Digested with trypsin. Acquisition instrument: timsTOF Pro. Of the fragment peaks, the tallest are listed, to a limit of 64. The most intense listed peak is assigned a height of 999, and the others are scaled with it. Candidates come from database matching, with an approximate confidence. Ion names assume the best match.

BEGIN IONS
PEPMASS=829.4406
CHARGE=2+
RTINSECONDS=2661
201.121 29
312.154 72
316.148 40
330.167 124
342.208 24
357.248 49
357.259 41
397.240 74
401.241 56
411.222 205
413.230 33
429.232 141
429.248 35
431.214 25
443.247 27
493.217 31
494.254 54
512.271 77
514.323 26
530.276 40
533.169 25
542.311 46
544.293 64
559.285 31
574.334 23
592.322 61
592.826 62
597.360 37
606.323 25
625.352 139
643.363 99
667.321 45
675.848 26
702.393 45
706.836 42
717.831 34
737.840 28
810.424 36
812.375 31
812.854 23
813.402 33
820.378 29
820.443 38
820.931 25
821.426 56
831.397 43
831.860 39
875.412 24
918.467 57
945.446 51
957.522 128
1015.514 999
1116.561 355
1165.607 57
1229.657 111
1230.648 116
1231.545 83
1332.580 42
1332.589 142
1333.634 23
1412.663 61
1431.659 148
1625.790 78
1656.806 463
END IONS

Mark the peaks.
574.334: y5 | 702.393: y6 | 918.467: y8 | 1015.514: y9 | 1116.561: y10 | 1229.657: y11 | 330.167: b3 | 429.232: b4 | 542.311: b5 | 643.363: b6 | 429.248: y4-NH3 | 606.323: y11-H2O 2+ | 312.154: b3-H2O | 411.222: b4-H2O | 625.352: b6-H2O | 201.121: a2 | 401.241: a4 | 514.323: a5 | 820.443: parent-H2O 2+ | 820.931: parent-NH3 2+ | 316.148: internal DTV

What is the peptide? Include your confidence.
IDTVLTPSEQQATVR [confident]

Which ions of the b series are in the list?
b3, b4, b5 and b6.

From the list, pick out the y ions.
y5, y6, y8, y9, y10 and y11.